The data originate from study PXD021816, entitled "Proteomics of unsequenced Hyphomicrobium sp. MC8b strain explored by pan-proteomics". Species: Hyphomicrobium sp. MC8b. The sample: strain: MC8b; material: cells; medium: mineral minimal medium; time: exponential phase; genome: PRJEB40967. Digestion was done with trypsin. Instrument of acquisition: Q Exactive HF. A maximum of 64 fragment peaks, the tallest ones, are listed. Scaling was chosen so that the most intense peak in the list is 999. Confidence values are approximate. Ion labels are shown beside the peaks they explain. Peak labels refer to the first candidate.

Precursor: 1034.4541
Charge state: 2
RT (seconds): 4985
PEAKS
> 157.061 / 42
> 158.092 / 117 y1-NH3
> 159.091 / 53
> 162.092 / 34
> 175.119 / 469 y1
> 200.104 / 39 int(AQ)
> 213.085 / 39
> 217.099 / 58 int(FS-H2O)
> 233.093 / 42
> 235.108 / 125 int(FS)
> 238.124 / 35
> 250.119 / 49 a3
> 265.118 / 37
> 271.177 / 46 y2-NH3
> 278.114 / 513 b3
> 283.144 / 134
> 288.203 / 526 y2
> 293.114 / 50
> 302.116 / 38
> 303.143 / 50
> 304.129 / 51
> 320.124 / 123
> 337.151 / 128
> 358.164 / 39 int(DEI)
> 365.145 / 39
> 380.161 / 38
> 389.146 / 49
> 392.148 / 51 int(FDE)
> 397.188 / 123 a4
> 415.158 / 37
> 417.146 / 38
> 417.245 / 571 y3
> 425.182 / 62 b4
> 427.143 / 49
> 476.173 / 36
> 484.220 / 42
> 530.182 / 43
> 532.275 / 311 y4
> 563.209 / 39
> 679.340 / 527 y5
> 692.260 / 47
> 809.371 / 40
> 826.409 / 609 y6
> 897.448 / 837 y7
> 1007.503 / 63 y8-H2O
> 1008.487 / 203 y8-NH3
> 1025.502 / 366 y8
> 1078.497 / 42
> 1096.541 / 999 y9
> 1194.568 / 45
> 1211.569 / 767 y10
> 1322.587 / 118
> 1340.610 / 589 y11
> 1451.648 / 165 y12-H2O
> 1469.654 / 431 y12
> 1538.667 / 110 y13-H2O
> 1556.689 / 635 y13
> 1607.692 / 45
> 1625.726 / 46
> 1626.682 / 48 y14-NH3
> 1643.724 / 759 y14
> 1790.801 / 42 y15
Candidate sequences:
- GGYFSSEEDAQAFFDEIR, 99%
PTMs: none | Formula: C92H126N22O33 | Calculated mass: 2066.8858 Da | Error: +3.8 ppm | Share of listed intensity explained: 86% | Bond coverage: 15 of 17 | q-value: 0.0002 | Observed mass: 2066.894 Da | Residues the ladder does not order: G1-Y3